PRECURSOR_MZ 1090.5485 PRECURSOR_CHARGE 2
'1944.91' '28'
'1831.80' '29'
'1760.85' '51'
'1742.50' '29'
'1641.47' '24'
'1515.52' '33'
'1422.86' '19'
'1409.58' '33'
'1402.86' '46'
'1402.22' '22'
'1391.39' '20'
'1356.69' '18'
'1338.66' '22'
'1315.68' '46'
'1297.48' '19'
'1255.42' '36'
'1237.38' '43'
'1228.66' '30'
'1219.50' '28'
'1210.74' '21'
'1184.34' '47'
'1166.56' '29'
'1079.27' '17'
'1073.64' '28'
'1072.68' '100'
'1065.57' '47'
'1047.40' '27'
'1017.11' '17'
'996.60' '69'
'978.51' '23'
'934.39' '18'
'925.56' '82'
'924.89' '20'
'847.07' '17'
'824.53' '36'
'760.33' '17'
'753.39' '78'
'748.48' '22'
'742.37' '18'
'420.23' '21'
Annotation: y7 = 753.39, b7-H2O = 760.33, y8 = 824.53, y9 = 925.56, b9-H2O = 934.39, y10-H2O = 978.51, y10 = 996.60, y20²⁺ = 1047.40, b10-H2O = 1065.57, b11-H2O = 1166.56, b11 = 1184.34, y12-H2O = 1210.74, y12 = 1228.66, b12 = 1255.42, y13 = 1315.68, b13-H2O = 1338.66, b13 = 1356.69, y14 = 1402.86, b14-H2O = 1409.58, y15 = 1515.52
Proposed peptide: STVETFISSMTATADVLAMAK[Label:13C(6)] (prob. 99%)
Theoretical neutral mass: 2179.0848 Da | Mass error: -1.1 ppm | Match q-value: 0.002 | Protein: Cytochrome b-c1 complex subunit Rieske, mitochondrial (RIP1, P08067) | Protein positions: 73-93 | Residues the ladder does not order: T2-F6, M10-T11, D15-K21

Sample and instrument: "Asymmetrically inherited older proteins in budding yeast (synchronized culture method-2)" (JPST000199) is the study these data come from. The sample is from Saccharomyces cerevisiae. The sample: run type: fraction series; material: mother cells; time: one synchronized cell cycle from virgin G1 cells; fraction: 4. Proteolysis: trypsin. Measured on LTQ Orbitrap. MS2 resolution: low (0.5 m/z tolerance).